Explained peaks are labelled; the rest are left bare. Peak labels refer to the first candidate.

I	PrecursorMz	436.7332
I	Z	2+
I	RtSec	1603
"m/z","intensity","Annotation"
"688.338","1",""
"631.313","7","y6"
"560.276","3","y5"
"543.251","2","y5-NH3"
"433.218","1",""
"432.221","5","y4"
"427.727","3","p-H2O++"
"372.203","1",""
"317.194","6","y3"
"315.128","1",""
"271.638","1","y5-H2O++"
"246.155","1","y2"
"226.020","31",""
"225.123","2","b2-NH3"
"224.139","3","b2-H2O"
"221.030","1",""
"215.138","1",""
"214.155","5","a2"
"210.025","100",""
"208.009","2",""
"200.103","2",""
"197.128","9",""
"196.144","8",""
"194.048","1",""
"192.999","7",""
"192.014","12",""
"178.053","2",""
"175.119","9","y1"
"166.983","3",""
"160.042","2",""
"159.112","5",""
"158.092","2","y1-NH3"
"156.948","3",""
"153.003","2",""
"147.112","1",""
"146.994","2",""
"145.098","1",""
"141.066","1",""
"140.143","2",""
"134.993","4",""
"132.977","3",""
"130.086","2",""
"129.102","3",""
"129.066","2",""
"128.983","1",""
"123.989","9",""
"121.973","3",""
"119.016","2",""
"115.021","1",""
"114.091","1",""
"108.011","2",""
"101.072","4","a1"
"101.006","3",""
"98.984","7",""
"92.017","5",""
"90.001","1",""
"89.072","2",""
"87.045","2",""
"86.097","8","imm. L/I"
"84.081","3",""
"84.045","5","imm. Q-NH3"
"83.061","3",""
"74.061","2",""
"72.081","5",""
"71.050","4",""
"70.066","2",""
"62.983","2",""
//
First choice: QLAQDAAR (99%)
Elemental formula: C35H61N13O13 | Precursor error: +0.8 ppm | Bond coverage: 6 of 7 | Source protein: Pyruvate kinase (pyk, I7GAS3) | Position in protein: 111-118

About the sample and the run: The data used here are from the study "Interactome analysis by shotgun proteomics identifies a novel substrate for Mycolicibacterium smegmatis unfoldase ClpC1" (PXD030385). Sample origin: Mycolicibacterium smegmatis MC2 155. Experimental condition: strain: MC2155; treatment: anti-FLAG co-immunoprecipitation. Proteins were digested with trypsin. Instrument for these spectra: Q Exactive.